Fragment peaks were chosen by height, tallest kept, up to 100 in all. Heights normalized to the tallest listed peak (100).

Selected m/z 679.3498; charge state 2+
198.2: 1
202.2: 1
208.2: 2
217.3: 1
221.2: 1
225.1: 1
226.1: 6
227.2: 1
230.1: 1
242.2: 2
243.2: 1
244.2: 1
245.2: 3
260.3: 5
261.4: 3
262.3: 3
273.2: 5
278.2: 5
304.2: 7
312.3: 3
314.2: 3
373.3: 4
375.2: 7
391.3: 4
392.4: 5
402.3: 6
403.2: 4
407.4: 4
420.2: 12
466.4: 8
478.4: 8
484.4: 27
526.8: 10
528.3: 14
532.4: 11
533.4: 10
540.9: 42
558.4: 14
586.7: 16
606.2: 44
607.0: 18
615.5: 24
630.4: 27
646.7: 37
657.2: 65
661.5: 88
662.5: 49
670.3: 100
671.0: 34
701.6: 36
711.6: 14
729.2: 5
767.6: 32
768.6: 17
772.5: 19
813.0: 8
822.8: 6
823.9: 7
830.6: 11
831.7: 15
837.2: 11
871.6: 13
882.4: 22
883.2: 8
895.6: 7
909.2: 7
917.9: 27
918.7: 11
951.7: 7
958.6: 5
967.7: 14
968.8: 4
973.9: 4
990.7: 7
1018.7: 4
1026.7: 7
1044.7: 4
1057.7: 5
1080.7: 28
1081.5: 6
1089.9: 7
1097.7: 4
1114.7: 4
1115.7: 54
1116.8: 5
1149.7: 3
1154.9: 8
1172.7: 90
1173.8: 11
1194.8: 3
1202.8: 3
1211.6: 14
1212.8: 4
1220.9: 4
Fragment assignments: {"y2": 278.2, "y3": 391.3, "y4": 528.3, "y6": 772.5, "y7": 871.6, "y8": 1018.7, "y9": 1115.7, "y9++": 558.4, "y10": 1172.7, "b6": 701.6, "b7": 830.6, "b8": 967.7, "b8++": 484.4, "b9": 1080.7, "b9++": 540.9, "b10": 1211.6, "y2-H2O": 260.3, "y9-H2O": 1097.7, "a3": 312.3, "parent-H2O++": 670.3, "b8 isotope": 968.8, "b9 isotope": 1081.5, "y9 isotope": 1116.8, "y10 isotope": 1173.8, "b10 isotope": 1212.8}
Possible peptides:
1. [Carbamidomethyl]-KGPFVDEHLMK - 0.65
Neutral mass: 1356.685 Da

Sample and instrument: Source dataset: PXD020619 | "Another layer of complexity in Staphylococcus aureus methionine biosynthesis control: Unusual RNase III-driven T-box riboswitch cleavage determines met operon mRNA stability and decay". Sample organism: Staphylococcus aureus subsp. aureus str. Newman. Recorded for this sample: strain: Newman; material: cells; medium: chemically defined medium without methionine; treatment: methionine addition after methionine deprivation; dose: 10 mM methionine. Digestion enzyme: trypsin. MS2 resolution: low (0.5 m/z tolerance).